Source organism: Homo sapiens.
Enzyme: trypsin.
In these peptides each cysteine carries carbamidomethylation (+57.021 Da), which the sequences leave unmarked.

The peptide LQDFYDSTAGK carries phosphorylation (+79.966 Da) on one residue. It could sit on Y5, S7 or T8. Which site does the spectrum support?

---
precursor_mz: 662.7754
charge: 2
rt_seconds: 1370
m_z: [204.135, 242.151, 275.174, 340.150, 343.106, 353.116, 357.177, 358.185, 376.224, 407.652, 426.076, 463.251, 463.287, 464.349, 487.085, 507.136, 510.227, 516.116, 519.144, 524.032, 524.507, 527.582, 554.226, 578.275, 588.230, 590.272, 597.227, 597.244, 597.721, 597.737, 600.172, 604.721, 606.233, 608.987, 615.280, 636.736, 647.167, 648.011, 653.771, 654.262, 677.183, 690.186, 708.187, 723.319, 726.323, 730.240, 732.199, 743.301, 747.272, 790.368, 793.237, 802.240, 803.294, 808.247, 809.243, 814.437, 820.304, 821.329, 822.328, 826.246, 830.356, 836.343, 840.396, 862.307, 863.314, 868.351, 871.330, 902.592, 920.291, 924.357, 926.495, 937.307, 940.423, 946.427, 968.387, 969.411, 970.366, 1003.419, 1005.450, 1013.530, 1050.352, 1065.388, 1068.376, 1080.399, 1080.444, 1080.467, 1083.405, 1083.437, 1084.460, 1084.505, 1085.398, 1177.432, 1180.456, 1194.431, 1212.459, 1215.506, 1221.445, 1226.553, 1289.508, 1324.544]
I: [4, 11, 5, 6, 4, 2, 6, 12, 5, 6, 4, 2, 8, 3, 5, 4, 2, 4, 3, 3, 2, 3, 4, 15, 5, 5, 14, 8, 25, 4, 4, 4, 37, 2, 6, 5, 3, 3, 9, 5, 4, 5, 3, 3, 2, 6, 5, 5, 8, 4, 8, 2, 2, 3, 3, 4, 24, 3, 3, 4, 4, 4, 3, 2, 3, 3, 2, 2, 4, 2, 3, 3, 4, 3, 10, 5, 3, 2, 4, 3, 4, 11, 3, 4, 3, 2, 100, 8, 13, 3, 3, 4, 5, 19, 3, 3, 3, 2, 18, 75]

The ion evidence from y5 at 463.251, y6 at 578.275 and b5 at 747.272 matches a modified Y5 and not a modification on S7. Localization to Y5 is in line with y4 at 376.224, y6 at 578.275 and b5 at 747.272; localization to T8 is not. Position of the modification: Y5. Written out: LQDFY(ph)DSTAGK.

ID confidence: secure
Ion assignments:
- y2, 204.135
- b2, 242.151
- y3, 275.174
- b3-NH3, 340.150
- b3, 357.177
- y4, 376.224
- y5, 463.251
- y6, 578.275
- y10-H2O++, 597.227
- y10-NH3++, 597.721
- y10++, 606.233
- precursor-H2O++, 653.771
- precursor-NH3++, 654.262
- b5-NH3, 730.240
- b5, 747.272
- y7-H2O, 803.294
- b6, 862.307
- y8, 968.387
- y9-H2O, 1065.388
- y9, 1083.405
- y10-NH3, 1194.431
- precursor, 1324.544